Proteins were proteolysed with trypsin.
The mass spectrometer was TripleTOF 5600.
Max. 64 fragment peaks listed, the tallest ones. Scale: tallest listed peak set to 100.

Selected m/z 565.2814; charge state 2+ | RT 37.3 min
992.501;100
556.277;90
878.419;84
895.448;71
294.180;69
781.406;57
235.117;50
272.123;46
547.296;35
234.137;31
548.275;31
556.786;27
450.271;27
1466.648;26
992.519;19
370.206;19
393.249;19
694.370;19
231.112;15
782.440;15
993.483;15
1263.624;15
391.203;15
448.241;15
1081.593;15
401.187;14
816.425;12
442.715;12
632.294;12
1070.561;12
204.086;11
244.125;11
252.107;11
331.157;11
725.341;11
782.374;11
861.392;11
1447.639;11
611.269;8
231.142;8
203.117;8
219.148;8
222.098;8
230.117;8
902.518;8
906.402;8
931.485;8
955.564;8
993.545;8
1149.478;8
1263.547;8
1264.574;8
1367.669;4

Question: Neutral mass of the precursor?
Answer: 1128.548 Da, found by subtracting 1.00728 from the m/z and multiplying the difference by 2.

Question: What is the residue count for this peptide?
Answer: Peptide length = 9 residues.

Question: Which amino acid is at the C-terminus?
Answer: R, that is, arginine.

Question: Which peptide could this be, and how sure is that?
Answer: HPNSFVC[+57.0215]LR, 99%

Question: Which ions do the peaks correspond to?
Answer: 235.117 -> b2, 331.157 -> b3-H2O, 391.203 -> y6++, 448.241 -> y3, 547.296 -> y4, 556.277 -> prec-H2O++, 694.370 -> y5, 781.406 -> y6, 878.419 -> y7-NH3, 895.448 -> y7, 992.501 -> y8

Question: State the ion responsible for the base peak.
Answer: m/z 992.501 is y8: the last 8 residues (PNSFVCLR), charge 1+.

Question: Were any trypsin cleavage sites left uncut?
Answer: Count: 0.